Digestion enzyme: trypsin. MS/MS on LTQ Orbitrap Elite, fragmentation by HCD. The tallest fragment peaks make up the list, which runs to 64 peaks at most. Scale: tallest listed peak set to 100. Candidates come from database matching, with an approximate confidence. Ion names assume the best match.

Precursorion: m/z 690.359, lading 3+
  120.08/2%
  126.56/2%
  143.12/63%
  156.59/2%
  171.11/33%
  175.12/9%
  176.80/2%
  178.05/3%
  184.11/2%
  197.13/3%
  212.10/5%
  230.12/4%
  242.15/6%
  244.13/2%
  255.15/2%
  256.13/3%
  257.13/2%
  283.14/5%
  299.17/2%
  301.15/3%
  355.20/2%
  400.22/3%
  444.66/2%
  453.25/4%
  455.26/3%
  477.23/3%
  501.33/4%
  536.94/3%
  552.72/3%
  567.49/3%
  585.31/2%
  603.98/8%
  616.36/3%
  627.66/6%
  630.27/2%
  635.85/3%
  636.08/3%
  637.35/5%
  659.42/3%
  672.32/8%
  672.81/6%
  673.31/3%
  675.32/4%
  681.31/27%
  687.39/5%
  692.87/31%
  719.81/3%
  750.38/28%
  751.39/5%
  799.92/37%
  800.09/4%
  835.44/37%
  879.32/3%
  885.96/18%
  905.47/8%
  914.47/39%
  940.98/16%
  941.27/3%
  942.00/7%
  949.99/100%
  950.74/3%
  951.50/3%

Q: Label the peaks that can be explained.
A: 175.12 y1 +R; 687.39 y6; 635.85 y11^2; 692.87 y12^2 +N; 750.38 y13^2 +D; 799.92 y14^2 +V; 835.44 y15^2 +A; 885.96 y16^2 +T; 914.47 y17^2 +G; 949.99 y18^2 +A; 171.11 b2 +AV; 242.15 b3 +A; 299.17 b4 +G; 400.22 b5 +T; 905.47 y17-H2O^2; 940.98 y18-H2O^2; 453.25 b6-H2O; 143.12 a2; 212.10 internal-AGT-H2O; 230.12 internal-AGT; 301.15 internal-AGTA

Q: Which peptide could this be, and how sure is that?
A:
1. AVAGTAVDNAQLRDVNEAVR	near certain, 99%

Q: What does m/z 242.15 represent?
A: That peak, m/z 242.15, is b3: the first 3 residues (AVA), charge 1+.